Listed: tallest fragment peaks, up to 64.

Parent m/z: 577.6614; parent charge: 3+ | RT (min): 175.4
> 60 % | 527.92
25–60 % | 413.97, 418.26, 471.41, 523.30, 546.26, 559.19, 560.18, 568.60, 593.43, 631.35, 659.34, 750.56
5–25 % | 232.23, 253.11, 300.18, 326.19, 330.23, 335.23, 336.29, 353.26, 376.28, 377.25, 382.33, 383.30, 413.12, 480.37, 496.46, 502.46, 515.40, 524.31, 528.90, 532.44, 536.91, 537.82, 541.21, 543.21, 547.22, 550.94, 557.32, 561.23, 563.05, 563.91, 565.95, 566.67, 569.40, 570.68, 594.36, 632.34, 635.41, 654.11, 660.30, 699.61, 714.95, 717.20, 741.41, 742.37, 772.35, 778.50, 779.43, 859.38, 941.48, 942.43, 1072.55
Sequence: none found
Observed mass: 1729.962 Da

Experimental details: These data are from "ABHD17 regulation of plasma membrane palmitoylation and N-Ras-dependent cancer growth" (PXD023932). The sample was prepared from Homo sapiens. enzyme=trypsin. Precursors were fragmented using CID. Low-resolution MS/MS; allow 0.5 m/z on fragment masses.